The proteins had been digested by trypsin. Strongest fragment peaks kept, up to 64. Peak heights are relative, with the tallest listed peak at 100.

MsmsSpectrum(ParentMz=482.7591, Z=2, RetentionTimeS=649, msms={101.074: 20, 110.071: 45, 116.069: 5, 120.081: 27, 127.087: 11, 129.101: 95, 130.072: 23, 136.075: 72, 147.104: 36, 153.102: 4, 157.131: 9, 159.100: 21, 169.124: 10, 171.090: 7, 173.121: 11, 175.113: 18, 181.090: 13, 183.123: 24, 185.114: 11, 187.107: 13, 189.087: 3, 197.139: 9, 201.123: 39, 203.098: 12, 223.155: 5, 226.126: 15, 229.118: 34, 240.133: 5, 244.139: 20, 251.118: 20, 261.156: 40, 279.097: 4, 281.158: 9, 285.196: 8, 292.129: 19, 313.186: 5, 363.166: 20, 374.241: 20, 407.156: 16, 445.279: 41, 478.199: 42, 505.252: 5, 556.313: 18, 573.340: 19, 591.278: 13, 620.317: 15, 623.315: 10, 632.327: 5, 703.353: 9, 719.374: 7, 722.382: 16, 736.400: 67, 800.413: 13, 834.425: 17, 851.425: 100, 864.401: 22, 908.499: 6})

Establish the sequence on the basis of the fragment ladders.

The uncharged mass of the precursor at m/z 482.7591 (2+) is 963.504 Da.

y fragments, read from the C-terminus, starting with one water and one proton (19.018):
y2 261.156: +242.138 = tentatively E + L/I, or K + N, order unknown
y3 374.241: +113.085 = L/I
y4 445.279: +71.038 = A
y5 573.340: +128.061 = Q
y6 736.400: +163.060 = Y
y7 851.425: +115.025 = D
The whole peptide (MH+) lies 113.09 above the last y ion, matching L/I

b series, N-terminal residue first, counted from a proton (1.007):
b2 229.118: +228.111 = tentatively D + L/I, or E + V, or M + P, order unknown
b? 591.278: +362.160 = an unresolved gap
Whole peptide (MH+, less water) minus the last b ion: 355.22 = an unresolved gap

Together the steps give LDYQAL(242.138 Da), with each open stretch written as its mass. Mass does not tell L from I, so L stands for either.

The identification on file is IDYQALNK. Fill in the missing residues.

- NK: calculated 242.138, observed 242.138
Calculated mass 963.503 Da; observed 963.504 Da.

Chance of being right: 99%
Peaks accounted for: 261.16 (y2), 374.24 (y3), 445.28 (y4), 573.34 (y5), 736.40 (y6), 851.43 (y7), 229.12 (b2), 591.28 (b5), 556.31 (y5-NH3), 719.37 (y6-NH3), 201.12 (a2), 313.19 (int(QAL)), 363.17 (int(YQA)), 407.16 (int(DYQ)), 136.08 (immonium Y)